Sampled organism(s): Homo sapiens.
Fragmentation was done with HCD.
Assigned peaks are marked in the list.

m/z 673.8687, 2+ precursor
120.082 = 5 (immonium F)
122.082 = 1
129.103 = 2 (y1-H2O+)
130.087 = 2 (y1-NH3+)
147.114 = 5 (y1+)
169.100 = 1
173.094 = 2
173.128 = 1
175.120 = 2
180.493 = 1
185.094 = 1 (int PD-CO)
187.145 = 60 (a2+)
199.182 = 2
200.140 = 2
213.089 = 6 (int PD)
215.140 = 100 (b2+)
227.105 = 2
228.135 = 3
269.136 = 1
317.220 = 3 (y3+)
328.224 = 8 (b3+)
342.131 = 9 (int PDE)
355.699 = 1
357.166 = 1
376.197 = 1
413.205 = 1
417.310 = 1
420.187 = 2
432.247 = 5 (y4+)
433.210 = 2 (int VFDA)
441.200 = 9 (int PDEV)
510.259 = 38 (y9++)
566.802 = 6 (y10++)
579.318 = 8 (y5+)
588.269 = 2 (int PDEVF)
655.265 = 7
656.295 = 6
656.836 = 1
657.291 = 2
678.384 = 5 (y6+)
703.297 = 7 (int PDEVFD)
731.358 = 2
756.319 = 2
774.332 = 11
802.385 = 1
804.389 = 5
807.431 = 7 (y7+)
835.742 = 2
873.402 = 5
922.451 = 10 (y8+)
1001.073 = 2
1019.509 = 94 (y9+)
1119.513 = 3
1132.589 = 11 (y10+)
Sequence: TLIPDEVFDAVK (firm, 99%)
Modified residues: none | Chemical formula: C62H99N13O20 | Calculated mass: 1345.7129 Da | Mass error: +7.4 ppm | Source protein: Leucine-rich repeat-containing protein 40 (LRRC40, Q9H9A6) | Position in protein: 412-423 | Neutral mass: 1345.723 Da